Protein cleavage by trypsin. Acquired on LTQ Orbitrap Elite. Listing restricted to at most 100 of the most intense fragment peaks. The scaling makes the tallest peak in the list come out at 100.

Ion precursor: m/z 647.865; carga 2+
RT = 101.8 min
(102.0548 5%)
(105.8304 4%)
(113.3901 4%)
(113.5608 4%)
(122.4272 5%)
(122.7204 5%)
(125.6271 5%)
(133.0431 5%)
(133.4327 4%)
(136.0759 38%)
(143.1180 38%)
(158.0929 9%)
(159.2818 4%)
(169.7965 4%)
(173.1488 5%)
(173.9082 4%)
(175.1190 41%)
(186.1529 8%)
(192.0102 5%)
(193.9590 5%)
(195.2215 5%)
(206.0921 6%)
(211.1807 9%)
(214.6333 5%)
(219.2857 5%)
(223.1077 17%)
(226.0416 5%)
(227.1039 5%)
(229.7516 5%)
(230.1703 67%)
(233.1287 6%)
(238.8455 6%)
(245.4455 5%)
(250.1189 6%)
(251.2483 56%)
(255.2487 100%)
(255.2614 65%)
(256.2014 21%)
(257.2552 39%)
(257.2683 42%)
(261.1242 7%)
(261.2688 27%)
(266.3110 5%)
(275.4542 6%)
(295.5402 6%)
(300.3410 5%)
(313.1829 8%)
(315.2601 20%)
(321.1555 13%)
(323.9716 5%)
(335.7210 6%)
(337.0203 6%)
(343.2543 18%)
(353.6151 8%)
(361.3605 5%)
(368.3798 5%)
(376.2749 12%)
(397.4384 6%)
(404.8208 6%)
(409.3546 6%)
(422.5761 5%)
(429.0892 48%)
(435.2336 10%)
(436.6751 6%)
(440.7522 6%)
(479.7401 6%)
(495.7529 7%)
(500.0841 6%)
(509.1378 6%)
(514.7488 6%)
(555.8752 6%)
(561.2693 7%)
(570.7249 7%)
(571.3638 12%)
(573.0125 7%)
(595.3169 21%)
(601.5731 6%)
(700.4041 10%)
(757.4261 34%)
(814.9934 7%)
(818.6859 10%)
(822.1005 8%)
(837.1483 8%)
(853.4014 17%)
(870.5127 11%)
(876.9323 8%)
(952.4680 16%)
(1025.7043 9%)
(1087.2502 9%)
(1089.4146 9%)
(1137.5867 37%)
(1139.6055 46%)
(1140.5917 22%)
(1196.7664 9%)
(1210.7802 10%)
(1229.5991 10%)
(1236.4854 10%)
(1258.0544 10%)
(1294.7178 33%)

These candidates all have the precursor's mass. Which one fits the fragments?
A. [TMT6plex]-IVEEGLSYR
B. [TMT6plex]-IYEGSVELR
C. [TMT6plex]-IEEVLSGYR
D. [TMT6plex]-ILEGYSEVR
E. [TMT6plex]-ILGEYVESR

A fits best.

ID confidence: 99%
Matched peaks: 102.05 (Imm-E), 136.08 (Imm-Y), 158.09 (y1-NH3), 175.12 (y1), 230.17 (intact tag), 315.26 (a1), 321.16 (y2-NH3), 343.25 (b1), 571.36 (b3), 595.32 (y5), 700.40 (b4), 757.43 (b5), 853.40 (y7), 870.51 (b6), 952.47 (y8), 1294.72 (parent)